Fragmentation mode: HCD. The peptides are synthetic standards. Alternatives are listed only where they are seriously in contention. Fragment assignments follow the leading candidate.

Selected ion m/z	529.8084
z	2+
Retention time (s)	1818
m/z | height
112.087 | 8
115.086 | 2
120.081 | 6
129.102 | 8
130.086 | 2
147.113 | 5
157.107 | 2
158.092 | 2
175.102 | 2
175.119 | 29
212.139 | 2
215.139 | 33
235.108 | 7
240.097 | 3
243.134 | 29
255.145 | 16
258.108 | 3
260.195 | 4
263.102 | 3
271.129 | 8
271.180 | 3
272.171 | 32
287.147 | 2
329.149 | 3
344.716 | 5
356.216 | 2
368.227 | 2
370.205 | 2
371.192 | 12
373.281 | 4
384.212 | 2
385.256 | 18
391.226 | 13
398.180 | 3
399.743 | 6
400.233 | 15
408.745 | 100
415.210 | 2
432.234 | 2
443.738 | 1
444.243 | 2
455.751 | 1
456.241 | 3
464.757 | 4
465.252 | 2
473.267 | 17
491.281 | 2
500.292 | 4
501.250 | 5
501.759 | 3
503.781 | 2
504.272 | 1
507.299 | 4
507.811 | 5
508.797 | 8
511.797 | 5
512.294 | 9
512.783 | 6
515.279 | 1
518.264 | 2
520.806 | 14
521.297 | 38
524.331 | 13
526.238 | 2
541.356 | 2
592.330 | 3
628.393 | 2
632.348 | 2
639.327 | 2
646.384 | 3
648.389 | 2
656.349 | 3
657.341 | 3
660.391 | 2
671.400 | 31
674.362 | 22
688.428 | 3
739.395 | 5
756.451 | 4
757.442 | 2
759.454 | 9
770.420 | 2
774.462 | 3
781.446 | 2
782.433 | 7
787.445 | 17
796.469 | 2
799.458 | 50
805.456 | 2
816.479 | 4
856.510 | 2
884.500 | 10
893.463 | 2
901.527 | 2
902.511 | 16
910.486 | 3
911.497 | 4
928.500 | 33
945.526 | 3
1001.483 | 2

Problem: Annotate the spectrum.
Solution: 112.087 = R-NH3 immonium, 120.081 = F immonium, 157.107 = y1-H2O, 158.092 = y1-NH3, 175.119 = y1, 215.139 = a2, 240.097 = internal-EQ-H2O, 243.134 = b2, 255.145 = y2-NH3, 258.108 = internal-EQ, 271.180 = y4 2+, 272.171 = y2, 344.716 = y5 2+, 368.227 = y3-NH3, 371.192 = b3, 385.256 = y3, 400.233 = y6-NH3 2+, 408.745 = y6 2+, 432.234 = internal-QFR, 464.757 = y7-NH3 2+, 473.267 = y7 2+, 518.264 = b4, 520.806 = precursor-H2O 2+, 521.297 = precursor-NH3 2+, 524.331 = y4-NH3, 541.356 = y4, 656.349 = b5-H2O, 657.341 = b5-NH3, 671.400 = y5-NH3, 674.362 = b5, 688.428 = y5, 759.454 = a6, 770.420 = b6-NH3, 787.445 = b6, 799.458 = y6-NH3, 816.479 = y6, 884.500 = b7, 928.500 = y7-NH3, 945.526 = y7

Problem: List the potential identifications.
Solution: IEQFRIPR - near certain

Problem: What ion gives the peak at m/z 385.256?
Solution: m/z 385.256 is labelled y3, which refers to the last 3 residues (IPR), charge 1+.

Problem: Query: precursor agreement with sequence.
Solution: We calculate m/z 529.8089, so the error is -1.0 ppm.

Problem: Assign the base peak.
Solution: That peak, m/z 408.745, is y6 2+: the last 6 residues (QFRIPR), charge 2+.